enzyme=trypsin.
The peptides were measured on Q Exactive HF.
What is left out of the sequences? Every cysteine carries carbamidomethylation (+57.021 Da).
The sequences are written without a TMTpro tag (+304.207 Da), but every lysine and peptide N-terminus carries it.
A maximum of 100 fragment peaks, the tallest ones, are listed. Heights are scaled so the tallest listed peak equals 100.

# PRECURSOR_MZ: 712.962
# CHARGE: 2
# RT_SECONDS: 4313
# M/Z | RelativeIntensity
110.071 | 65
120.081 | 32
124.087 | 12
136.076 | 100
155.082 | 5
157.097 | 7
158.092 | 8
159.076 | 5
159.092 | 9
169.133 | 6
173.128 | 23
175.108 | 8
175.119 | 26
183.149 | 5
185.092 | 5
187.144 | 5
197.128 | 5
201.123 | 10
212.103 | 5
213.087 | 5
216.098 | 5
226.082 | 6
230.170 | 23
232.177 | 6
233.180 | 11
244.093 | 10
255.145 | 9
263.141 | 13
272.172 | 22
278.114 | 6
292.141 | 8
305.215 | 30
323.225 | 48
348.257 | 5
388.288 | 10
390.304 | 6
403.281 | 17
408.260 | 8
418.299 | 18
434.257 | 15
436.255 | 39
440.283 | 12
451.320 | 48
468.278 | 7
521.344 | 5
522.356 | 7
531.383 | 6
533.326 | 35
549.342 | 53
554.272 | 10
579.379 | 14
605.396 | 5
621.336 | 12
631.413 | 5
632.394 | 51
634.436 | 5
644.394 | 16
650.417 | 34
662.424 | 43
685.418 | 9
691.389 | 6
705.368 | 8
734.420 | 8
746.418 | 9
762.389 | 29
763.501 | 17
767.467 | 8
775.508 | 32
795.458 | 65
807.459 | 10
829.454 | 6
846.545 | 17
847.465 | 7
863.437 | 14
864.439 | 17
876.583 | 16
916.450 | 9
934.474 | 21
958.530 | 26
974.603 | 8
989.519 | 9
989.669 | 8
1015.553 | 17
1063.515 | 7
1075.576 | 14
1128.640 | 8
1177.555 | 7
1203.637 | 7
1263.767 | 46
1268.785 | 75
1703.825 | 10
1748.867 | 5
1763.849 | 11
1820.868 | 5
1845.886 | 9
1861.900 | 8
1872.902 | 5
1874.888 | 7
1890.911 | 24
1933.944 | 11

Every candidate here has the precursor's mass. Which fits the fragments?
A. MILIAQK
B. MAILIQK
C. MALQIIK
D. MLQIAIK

Option A.

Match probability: 0.99
Peaks accounted for:
305.215,intact tag
408.260,a1
436.255,b1
451.320,y1
521.344,a2
549.342,b2
579.379,y2
650.417,y3
662.424,b3
763.501,y4
775.508,b4
846.545,b5
876.583,y5
974.603,b6
989.669,y6